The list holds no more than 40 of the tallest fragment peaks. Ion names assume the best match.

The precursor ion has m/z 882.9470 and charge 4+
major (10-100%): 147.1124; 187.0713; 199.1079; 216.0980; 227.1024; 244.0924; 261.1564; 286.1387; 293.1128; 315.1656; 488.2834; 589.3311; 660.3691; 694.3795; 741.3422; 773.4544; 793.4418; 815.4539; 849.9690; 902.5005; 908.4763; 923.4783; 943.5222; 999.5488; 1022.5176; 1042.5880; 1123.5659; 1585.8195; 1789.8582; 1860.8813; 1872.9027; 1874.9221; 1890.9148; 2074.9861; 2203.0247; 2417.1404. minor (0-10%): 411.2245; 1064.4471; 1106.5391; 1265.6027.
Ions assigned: y1 at 147.11 | y3 at 261.16 | y6 at 488.28 | y7 at 589.33 | y8 at 660.37 | y9 at 773.45 | y10 at 902.50 | y11 at 999.55 | y17 at 1585.82 | b2 at 187.07 | b3 at 244.09 | b23 at 2203.02 | b25 at 2417.14 | b10-H2O at 923.48 | a3 at 216.10 | int(PT) at 199.11 | int(PE) at 227.10 | int(EGV) at 286.14 | int(GISG) at 315.17 | int(PEIA) at 411.22
ID: GEGVGIDVTLPTGEVTLPGISGDVDLPEIATGGLGGK and a calcium ion in place of two protons (+37.947 Da), position not fixed by the fragments
Conf.: 40%
Runners-up: anything else [60%]

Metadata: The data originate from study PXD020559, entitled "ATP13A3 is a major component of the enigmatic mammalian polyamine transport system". The sample originates from Cricetulus griseus. The study asks why mutant Chinese hamster ovary cells (CHO-MG) take up less polyamine and resist the polyamine synthesis inhibitor MGBG. Label-free membrane proteomics compared four biological replicates each of wild-type CHO and CHO-MG cells, alongside genome sequencing and knockdown or complementation of ATP13A3. Recorded for this sample: strain: CHO cells; material: cells; extract: membrane fraction. Digestion of the proteins employed trypsin. Instrument used: Q Exactive HF. Fragment m/z values are singly charged equivalents where a charge could be assigned, and as recorded otherwise.